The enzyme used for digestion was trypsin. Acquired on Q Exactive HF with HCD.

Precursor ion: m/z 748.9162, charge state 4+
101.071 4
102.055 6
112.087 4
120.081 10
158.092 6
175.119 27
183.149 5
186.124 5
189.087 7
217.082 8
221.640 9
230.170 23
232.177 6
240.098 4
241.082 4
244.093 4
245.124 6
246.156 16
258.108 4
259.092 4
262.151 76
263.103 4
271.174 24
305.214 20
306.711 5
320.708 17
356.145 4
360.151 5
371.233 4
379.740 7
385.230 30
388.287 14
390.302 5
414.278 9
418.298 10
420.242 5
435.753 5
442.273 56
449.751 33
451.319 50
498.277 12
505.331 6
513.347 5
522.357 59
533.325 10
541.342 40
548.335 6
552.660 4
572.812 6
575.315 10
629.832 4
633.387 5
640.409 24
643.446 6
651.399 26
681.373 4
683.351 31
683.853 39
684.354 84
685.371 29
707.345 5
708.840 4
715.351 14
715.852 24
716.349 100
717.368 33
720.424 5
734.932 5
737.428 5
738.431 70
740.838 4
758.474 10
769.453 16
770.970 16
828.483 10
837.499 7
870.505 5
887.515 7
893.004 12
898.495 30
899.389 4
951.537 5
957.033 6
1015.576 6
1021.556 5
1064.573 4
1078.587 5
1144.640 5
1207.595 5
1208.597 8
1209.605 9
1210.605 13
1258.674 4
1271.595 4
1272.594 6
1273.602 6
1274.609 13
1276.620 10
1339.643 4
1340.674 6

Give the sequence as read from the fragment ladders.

The neutral mass calculated from the precursor m/z 748.9162 and charge 4+ is 2991.636 Da.

Reading the y ions from the C-terminus, with water plus a proton (19.018) as the start:
y1 451.319: +432.301 = K(+304.21)
y2 522.357: +71.038 = A
y3 651.399: +129.042 = E
y4 738.431: +87.032 = S
y5 837.499: +99.068 = V
y6 951.537: +114.038 = N
Gap between the last y ion and the whole peptide (MH+): 2041.11 = residues not identified by this step

From the N-terminus, the b series, with one proton (1.007) as its origin:
b1 442.273: +441.266 = H with the terminal +304.21
b2 541.342: +99.069 = V
b3 640.409: +99.067 = V
b4 769.453: +129.044 = E
b5 898.495: +129.042 = E

Between the cleavages of b 898.495 and y 951.537, by the precursor mass: 1143.62 = residues not identified by this step

These steps get as far as (+304.21)-HVVEE{1143.62}NVSEAK(+304.21), leaving the gaps open.

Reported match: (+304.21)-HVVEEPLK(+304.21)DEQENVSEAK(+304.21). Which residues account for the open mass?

The gap of 1143.62 is PLK(+304.21)DEQE, calculated 1143.610.
Calculated mass 2991.633 Da; observed 2991.636 Da.

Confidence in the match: 99%
Interpreted peaks:
Imm-Q: 101.071
Imm-E: 102.055
internal SE-CO: 189.087
internal SE: 217.082
b1++: 221.640
internal EQ-H2O: 240.098
internal EE-H2O: 241.082
internal EN: 244.093
internal EQ: 258.108
internal EE: 259.092
b2++: 271.174
whole tag: 305.214
b3++: 320.708
internal EEP: 356.145
b4++: 385.230
a1: 414.278
b1: 442.273
b5++: 449.751
y1: 451.319
b6++: 498.277
y2-NH3: 505.331
a2: 513.347
y2: 522.357
b2: 541.342
internal K(+304.21)D: 548.335
b9+++: 552.660
y3-H2O: 633.387
b3: 640.409
internal PLK(+304.21): 643.446
y3: 651.399
b12+++: 681.373
y4-H2O: 720.424
y4: 738.431
internal PLK(+304.21)D: 758.474
b4: 769.453
b8++: 770.970
b9++: 828.483
y5: 837.499
a5: 870.505
internal PLK(+304.21)DE: 887.515
b10++: 893.004
b5: 898.495
y6: 951.537
b11++: 957.033
internal PLK(+304.21)DEQ: 1015.576
b12++: 1021.556